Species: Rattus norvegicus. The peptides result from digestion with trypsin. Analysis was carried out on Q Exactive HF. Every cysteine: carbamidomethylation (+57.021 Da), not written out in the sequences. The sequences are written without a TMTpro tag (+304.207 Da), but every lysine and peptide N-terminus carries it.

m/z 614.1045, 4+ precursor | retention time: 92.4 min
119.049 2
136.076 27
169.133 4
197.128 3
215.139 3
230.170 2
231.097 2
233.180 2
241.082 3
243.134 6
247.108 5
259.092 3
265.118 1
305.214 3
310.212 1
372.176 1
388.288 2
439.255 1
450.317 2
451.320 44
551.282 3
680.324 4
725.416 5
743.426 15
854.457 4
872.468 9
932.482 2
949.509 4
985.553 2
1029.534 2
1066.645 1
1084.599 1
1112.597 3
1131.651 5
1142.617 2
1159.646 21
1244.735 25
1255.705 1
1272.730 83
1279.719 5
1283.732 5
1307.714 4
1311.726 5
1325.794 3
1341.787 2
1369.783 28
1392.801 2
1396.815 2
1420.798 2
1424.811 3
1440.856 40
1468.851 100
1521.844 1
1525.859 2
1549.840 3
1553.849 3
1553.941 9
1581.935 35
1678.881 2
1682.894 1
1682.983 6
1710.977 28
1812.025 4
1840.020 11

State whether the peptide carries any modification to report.
No reportable modification.

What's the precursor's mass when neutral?
Take the m/z, subtract 1.00728, multiply what remains by 4, and you get 2452.389 Da.

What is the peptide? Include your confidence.
MDELRPLIPVLEEYK (0.99)

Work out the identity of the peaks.
b10 = 1468.85, b8 = 1272.73, y1 = 451.32, a10 = 1440.86, b11 = 1581.94, b9 = 1369.78, b12 = 1710.98, imm. Y = 136.08, a8 = 1244.74, b7 = 1159.65, y3 = 743.43, b13 = 1840.02, a11 = 1553.94, y4 = 872.47, a12 = 1682.98, internal-EL = 243.13, a7 = 1131.65, y3-H2O = 725.42, b5 = 949.51, a13 = 1812.03, b3 = 680.32, y4-H2O = 854.46, internal-PV-CO = 169.13, internal-EL-CO = 215.14, internal-EE = 259.09, internal-PV = 197.13, b2 = 551.28, intact tag = 305.21, internal-EE-H2O = 241.08, b5-NH3 = 932.48, y5 = 985.55, internal-EE-CO = 231.10, b6-NH3 = 1029.53, a9 = 1341.79, b7-NH3 = 1142.62, internal-IPV = 310.21, b8-NH3 = 1255.71, internal-LEE = 372.18, internal-PVLE = 439.26